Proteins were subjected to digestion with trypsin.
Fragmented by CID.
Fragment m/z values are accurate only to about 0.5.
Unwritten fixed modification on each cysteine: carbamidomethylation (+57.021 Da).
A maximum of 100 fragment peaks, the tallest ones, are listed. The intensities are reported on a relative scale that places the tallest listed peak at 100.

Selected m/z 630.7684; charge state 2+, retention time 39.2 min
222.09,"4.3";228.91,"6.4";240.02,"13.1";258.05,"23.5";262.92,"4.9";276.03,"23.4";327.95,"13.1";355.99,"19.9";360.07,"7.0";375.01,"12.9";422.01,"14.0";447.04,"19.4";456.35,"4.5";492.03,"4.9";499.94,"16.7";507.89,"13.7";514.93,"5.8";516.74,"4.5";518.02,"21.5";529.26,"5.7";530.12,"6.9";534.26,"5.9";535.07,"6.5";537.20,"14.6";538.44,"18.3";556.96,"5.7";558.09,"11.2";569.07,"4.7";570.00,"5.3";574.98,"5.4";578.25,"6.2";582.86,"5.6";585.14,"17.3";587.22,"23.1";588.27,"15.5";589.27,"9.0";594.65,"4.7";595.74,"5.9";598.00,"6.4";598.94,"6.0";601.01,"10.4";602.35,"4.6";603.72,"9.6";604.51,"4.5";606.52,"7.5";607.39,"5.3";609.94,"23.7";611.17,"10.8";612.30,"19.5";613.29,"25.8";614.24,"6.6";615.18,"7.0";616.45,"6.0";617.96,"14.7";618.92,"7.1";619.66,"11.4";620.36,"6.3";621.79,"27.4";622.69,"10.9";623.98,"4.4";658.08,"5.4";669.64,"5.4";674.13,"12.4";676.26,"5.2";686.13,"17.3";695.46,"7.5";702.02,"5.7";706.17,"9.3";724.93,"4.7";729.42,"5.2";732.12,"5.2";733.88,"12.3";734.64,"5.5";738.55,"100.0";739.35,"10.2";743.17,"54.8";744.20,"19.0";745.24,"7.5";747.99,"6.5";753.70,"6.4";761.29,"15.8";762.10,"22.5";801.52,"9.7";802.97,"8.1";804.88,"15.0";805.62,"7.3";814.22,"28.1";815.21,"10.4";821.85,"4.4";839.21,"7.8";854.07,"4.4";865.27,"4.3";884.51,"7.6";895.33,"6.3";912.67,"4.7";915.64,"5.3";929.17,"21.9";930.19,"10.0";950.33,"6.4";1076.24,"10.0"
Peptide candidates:
* SPFDAGTYSCR, 0.99
Mods: only the fixed ones
Precursor mass error: -1.5 ppm
Matched intensity: 27%
Bond coverage: 8 of 10
Measured neutral mass: 1259.522 Da
Peptide ends: one end was not made by the enzyme
Residues the ladder does not order: S9-R11
Matched peaks: 422.01: y3+, 585.14: y4+, 686.13: y5+, 743.17: y6+, 814.22: y7+, 929.17: y8+, 1076.24: y9+, 587.22: y10++, 447.04: b4+, 518.02: b5+, 676.26: b7+, 839.21: b8+, 658.08: b7-H2O+, 621.79: prec-H2O++, 744.20: y6+ iso1, 815.21: y7+ iso1, 930.19: y8+ iso1